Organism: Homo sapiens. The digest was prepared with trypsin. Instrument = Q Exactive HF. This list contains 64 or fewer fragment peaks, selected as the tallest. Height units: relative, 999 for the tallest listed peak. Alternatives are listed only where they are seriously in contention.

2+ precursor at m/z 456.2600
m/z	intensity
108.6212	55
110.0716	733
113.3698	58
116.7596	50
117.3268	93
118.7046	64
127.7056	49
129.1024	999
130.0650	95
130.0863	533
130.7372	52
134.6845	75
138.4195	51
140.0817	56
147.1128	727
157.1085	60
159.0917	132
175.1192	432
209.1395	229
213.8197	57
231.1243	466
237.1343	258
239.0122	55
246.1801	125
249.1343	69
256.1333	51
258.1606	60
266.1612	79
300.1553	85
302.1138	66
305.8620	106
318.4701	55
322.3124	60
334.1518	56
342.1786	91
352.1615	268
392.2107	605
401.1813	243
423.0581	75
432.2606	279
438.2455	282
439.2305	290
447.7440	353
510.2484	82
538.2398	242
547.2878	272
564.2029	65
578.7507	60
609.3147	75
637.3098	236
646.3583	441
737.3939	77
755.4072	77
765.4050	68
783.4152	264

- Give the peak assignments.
  * 147.11 = y1+
* 246.18 = y2+
* 432.26 = y3+
* 547.29 = y4+
* 646.36 = y5+
* 783.42 = y6+
* 392.21 = y6++
* 266.16 = b2+
* 765.41 = b6+
* 129.10 = y1-H2O+
* 130.09 = y1-NH3+
* 249.13 = b2-NH3+
* 447.74 = prec-NH3++
* 209.14 = HV-CO internal
* 237.13 = HV internal
* 302.11 = DW internal
* 352.16 = HVD internal
* 401.18 = VDW internal
* 538.24 = HVDW internal
* 110.07 = imm(H)
* 159.09 = imm(W)

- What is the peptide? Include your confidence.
  KHVDWVK, probability 99%

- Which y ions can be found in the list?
  y1, y2, y3, y4, y5 and y6.

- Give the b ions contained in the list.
  b2 and b6.